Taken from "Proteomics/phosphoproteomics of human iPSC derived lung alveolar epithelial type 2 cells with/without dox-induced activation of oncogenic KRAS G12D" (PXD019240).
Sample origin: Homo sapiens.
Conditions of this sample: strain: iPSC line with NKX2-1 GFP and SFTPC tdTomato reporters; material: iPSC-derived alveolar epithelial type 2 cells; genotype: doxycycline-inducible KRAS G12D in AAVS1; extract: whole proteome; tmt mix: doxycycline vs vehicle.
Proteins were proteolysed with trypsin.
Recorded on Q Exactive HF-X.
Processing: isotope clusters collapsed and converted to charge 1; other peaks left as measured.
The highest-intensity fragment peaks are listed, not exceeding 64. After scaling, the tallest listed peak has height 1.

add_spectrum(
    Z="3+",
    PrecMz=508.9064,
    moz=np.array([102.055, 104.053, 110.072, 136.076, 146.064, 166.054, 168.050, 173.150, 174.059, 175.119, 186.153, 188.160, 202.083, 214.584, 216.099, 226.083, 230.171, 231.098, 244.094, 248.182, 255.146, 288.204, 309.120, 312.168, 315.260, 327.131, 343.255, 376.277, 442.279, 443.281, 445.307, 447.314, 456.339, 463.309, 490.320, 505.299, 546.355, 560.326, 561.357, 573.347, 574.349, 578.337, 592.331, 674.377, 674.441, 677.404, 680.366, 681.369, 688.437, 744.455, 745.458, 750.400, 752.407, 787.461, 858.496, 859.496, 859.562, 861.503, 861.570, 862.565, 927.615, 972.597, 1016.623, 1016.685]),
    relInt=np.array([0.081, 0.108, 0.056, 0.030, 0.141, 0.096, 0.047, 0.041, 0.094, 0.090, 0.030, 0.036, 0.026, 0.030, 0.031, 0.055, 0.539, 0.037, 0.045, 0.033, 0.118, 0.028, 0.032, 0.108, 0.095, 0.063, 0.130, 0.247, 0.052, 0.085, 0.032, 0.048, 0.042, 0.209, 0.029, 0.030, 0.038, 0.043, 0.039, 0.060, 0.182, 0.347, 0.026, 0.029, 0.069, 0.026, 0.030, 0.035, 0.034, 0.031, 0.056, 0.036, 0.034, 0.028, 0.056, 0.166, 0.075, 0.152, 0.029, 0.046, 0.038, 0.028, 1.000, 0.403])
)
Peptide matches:
* [Acetyl]-MENTENSVDSK[TMT6plex] [99%]
Modified residues: acetylation on the N-terminus and a TMT 6/10/11-plex tag on K11; Bond coverage: 5 of 10; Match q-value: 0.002; From protein: Caspase-3 (CASP3, P42574); Precursor neutral mass: 1523.697 Da
Assigned peaks:
mz,ion
102.055,immonium E
104.053,immonium M
146.064,a1
174.059,b1
230.171,intact tag
376.277,y1
463.309,y2
560.326,y3-H2O
578.337,y3
677.404,y4